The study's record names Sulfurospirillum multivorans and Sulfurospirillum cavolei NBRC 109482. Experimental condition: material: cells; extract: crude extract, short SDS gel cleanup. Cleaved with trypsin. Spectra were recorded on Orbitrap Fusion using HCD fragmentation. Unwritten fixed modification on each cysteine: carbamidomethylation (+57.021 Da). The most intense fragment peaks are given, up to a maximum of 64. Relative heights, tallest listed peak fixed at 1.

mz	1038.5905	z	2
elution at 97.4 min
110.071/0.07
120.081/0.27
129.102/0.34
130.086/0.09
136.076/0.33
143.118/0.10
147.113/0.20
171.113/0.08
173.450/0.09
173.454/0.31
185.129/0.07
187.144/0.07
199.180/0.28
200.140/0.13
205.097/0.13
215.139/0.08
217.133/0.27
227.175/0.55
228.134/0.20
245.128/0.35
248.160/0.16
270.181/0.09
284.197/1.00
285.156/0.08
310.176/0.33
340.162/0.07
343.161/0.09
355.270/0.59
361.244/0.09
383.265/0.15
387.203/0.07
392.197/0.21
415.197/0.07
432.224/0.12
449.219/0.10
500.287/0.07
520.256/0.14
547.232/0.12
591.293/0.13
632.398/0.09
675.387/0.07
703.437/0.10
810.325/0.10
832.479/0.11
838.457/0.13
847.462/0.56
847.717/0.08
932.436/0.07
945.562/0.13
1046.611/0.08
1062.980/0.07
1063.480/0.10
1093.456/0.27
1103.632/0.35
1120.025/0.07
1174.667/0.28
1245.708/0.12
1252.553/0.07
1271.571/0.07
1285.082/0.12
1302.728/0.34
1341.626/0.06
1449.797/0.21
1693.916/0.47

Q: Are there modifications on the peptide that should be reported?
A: Nope.

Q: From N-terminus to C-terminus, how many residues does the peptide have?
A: Length: 21 residues.

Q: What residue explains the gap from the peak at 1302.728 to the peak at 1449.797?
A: A difference of 147.069 is observed; it matches phenylalanine (F), residue mass 147.068.

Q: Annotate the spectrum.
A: y1+ +K at 147.113 | y2+ +T at 248.160 | y3+ +L at 361.244 | y6+ +SAL at 632.398 | y7+ +A at 703.437 | y8+ +E at 832.479 | y9+ +L at 945.562 | y10+ +T at 1046.611 | y11+ +G at 1103.632 | y12+ +A at 1174.667 | y13+ +A at 1245.708 | y14+ +G at 1302.728 | y15+ +F at 1449.797 | y17+ +PF at 1693.916 | y17++ at 847.462 | b2+ +LL at 227.175 | b3+ +G at 284.197 | b4+ +V at 383.265 | y1-H2O+ at 129.102 | y1-NH3+ at 130.086 | y17-H2O++ at 838.457 | a2+ at 199.180 | a4+ at 355.270 | int. LG-CO at 143.118 | int. LG at 171.113 | int. AL at 185.129 | int. TL-CO at 187.144 | int. FG at 205.097 | int. TL at 215.139 | int. PF-CO at 217.133 | int. PF at 245.128 | int. LGV at 270.181 | int. PFF at 392.197 | int. PFFG at 449.219 | int. PFFGA at 520.256 | int. PFFGAA at 591.293 | Imm-F at 120.081

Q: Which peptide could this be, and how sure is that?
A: LLGVPFFGAAGTLEASALLTK
How sure: 0.99
Also possible: n/a

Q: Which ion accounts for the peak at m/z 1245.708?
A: Ion: y13+. m/z: 1245.708. Corresponds to the last 13 residues (AAGTLEASALLTK), charge 1+.

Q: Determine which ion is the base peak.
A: m/z 284.197 is assigned as b3+, that is, the first 3 residues (LLG), charge 1+.